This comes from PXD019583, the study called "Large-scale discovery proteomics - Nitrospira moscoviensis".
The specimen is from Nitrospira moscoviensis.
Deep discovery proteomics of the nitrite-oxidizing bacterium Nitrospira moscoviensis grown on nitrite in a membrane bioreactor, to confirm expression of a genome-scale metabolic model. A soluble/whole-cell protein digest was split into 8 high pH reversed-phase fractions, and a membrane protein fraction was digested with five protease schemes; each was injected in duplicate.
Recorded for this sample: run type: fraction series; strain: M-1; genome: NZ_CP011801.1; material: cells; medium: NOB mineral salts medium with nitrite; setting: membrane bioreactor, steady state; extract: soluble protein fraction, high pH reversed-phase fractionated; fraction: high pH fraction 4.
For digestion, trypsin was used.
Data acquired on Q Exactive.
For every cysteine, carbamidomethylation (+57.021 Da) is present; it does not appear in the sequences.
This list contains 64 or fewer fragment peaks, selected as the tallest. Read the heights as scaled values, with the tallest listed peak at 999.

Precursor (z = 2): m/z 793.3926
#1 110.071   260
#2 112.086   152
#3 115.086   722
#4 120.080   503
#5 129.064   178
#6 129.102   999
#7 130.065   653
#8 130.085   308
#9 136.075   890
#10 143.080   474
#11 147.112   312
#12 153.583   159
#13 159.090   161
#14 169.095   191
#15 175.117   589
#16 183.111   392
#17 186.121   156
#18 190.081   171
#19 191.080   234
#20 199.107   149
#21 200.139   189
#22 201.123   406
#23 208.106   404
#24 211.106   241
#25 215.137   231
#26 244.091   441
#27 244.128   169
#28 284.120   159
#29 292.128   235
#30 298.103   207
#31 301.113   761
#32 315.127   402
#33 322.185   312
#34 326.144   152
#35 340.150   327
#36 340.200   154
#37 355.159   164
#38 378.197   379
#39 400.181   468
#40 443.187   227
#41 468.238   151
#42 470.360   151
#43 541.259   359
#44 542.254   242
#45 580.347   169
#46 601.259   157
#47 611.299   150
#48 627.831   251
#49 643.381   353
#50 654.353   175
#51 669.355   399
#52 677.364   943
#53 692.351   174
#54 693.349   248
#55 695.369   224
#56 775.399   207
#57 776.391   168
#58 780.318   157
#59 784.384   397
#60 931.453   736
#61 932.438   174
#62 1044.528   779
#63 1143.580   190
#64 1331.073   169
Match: [Carbamyl]-VGDQVLFDKYSGSK
Confidence: 85%
Calculated mass: 1584.7784 Da
Precursor mass error: -4.9 ppm
Matched intensity: 45%
Bond coverage: 10 of 13
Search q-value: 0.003
Observed mass: 1584.771 Da
Residues whose order the peaks leave open: G2-D3, S11-S13
Peak assignments: 147.112 is y1; 378.197 is y4; 541.259 is y5; 669.355 is y6; 784.384 is y7; 931.453 is y8; 1044.528 is y9; 143.080 is b1; 315.127 is b3; 443.187 is b4; 542.254 is b5; 129.102 is y1-H2O; 130.085 is y1-NH3; 115.086 is a1; 301.113 is int GDQ; 400.181 is int GDQV; 120.080 is imm(F); 136.075 is imm(Y)